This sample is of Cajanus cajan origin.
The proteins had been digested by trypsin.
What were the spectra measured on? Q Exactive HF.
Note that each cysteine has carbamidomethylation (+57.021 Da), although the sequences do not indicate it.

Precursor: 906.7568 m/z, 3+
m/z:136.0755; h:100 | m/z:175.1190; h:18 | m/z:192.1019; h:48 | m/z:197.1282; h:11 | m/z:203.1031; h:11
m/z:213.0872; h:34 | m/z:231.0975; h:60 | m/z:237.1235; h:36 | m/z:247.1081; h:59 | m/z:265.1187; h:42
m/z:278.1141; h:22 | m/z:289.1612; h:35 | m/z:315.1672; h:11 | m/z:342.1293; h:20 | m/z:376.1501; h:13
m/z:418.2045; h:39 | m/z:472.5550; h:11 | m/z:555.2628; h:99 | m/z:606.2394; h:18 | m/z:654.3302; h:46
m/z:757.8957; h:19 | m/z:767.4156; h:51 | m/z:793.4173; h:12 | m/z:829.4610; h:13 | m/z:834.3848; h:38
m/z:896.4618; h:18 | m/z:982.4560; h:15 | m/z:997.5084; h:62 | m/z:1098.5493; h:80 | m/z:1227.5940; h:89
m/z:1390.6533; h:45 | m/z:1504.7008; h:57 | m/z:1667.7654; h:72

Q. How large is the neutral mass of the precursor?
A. M = (m/z − 1.00728) × 3 = 2717.249 Da.

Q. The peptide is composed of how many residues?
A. 22 residues long.

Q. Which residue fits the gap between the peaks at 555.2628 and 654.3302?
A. A residue mass of 99.0684, that of valine (V), matches the observed gap of 99.0674.

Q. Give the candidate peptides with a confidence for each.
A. YTETEIQSVYNYETTELVHENR
Match probability: 0.99
Alternatives: nothing close

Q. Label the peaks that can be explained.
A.
136.0755: imm Y
175.1190: y1
203.1031: int. TT
213.0872: int. TE-H2O
231.0975: int. TE
237.1235: a2
247.1081: b2-H2O
265.1187: b2
278.1141: int. YN
289.1612: y2
315.1672: int. QSV
376.1501: b3-H2O
418.2045: y3
555.2628: y4
606.2394: b5-H2O
654.3302: y5
767.4156: y6
834.3848: y13²⁺
896.4618: y7
982.4560: y16-H2O²⁺
997.5084: y8
1098.5493: y9
1227.5940: y10
1390.6533: y11
1504.7008: y12
1667.7654: y13

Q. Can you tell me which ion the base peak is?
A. Ion: imm Y. m/z: 136.0755. Corresponds to the immonium ion of tyrosine.

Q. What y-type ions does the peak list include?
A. y1, y2, y3, y4, y5, y6, y7, y8, y9, y10, y11, y12 and y13.